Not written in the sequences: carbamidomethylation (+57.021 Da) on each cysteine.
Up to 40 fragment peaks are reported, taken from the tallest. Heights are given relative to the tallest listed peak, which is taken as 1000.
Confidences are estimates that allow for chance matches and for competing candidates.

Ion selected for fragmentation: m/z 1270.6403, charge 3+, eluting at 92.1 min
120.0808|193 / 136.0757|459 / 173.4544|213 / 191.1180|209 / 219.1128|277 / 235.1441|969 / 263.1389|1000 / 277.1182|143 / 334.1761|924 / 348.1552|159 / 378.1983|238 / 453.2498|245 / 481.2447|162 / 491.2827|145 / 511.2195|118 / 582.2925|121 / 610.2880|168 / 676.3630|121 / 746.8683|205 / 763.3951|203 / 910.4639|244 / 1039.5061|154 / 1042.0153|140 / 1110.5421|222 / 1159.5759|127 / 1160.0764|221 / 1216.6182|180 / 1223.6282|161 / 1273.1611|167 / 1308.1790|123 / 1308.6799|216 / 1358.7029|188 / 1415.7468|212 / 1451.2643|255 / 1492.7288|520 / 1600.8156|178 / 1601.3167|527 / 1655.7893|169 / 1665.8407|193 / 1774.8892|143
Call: YVAFEGGGEALTALLGNHIQIYPGDIAEFSGQLSSGK
Confidence: 90%
PTMs: none
Bond coverage: 16 of 36
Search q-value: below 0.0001
Protein: Tricarboxylate transport protein TctC (SMUL_2356, A0AA86AQ45)
Protein's organism: Sulfurospirillum multivorans
Neutral mass: 3808.899 Da
Peaks accounted for: 120.0808 = Imm-F | 136.0757 = Imm-Y | 191.1180 = int. AF-28 | 219.1128 = int. AF | 235.1441 = a2 | 263.1389 = b2 | 277.1182 = int. FE | 334.1761 = b3 | 348.1552 = int. AFE | 378.1983 = y4 | 453.2498 = a4 | 481.2447 = b4 | 491.2827 = y5 | 582.2925 = a5 | 610.2880 = b5 | 676.3630 = y7 | 746.8683 = y15(2+) | 763.3951 = y8 | 910.4639 = y9 | 1039.5061 = y10 | 1110.5421 = y11 | 1159.5759 = y34(3+) | 1223.6282 = y12 | 1308.1790 = y25(2+) | 1308.6799 = y25(2+) M+1 | 1358.7029 = y26(2+) | 1492.7288 = y15 | 1600.8156 = y32(2+) | 1601.3167 = y32(2+) M+1 | 1655.7893 = y16

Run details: The study's record names Sulfurospirillum multivorans and Sulfurospirillum cavolei NBRC 109482. Experimental condition: material: cells; extract: crude extract, short SDS gel cleanup. Peptides were produced with trypsin as the protease. Fragment spectra were generated by HCD and measured on Orbitrap Fusion.